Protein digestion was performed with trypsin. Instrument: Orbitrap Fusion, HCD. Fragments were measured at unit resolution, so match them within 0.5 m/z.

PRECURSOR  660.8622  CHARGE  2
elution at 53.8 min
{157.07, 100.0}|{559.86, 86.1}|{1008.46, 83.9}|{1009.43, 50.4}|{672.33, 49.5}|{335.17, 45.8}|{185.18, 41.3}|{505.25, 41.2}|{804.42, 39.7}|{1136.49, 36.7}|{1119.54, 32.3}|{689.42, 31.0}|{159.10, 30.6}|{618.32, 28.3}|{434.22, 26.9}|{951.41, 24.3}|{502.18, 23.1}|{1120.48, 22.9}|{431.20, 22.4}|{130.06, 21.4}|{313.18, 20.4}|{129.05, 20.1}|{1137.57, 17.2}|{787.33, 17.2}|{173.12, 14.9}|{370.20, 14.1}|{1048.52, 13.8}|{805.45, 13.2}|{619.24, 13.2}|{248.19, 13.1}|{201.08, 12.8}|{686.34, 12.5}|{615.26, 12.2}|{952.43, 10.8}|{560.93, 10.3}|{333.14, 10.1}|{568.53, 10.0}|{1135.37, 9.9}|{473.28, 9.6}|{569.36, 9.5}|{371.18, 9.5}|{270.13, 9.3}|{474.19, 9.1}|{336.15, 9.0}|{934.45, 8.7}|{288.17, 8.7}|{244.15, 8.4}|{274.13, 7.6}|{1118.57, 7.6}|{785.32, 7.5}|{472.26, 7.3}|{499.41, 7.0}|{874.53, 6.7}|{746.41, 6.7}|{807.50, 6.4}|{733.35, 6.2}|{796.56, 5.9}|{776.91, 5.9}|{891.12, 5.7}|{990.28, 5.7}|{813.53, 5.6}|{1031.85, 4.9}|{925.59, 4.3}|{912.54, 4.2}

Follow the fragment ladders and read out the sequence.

With a charge of 2+, the precursor at m/z 660.8622 amounts to 1319.710 Da as a neutral molecule.

y series from the C-terminal end, starting value H2O + H+ (19.018):
y2 248.19: +229.17 = a mass that would fit D + N, or K/Q + T
y3 335.17: +86.98 = S
y4 434.22: +99.05 = V
y5 505.25: +71.03 = A
y6 618.32: +113.07 = L/I
y7 689.42: +71.10 = A
y8 804.42: +115.00 = D
y9 951.41: +146.99 = F
y10 1008.46: +57.05 = G
y11 1136.49: +128.03 = K/Q
Step from the final y ion to the whole peptide (MH+): 184.23 = a mass that would fit A + L/I, or P + S

b series, N-terminal residue first, counted from a proton (1.007):
b2 185.18: +184.17 = a mass that would fit A + L/I, or P + S
b3 313.18: +128.00 = K/Q
b4 370.20: +57.02 = G

The steps fix {184.17}(K/Q)GFDALAVS{229.17}, where a mass stands for residues that they leave open. Mass does not tell L from I, so L stands for either.

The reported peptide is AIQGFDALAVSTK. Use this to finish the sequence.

The gap of 184.17 is AI, calculated 184.121.
The gap of 229.17 is TK, calculated 229.143.
Total: 1319.709 Da calculated, 1319.710 Da from the precursor.

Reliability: 99%
Ion assignments: 248.19: y2, 335.17: y3, 434.22: y4, 505.25: y5, 618.32: y6, 689.42: y7, 804.42: y8, 951.41: y9, 1008.46: y10, 1136.49: y11, 185.18: b2, 313.18: b3, 370.20: b4, 129.05: y1-H2O, 130.06: y1-NH3, 672.33: y7-NH3, 787.33: y8-NH3, 934.45: y9-NH3, 1118.57: y11-H2O, 1119.54: y11-NH3, 499.41: b5-H2O, 615.26: b6-NH3, 686.34: b7-NH3, 157.07: a2, 619.24: y6 M+1, 805.45: y8 M+1, 952.43: y9 M+1, 1009.43: y10 M+1, 1120.48: y11-NH3 M+1, 1137.57: y11 M+1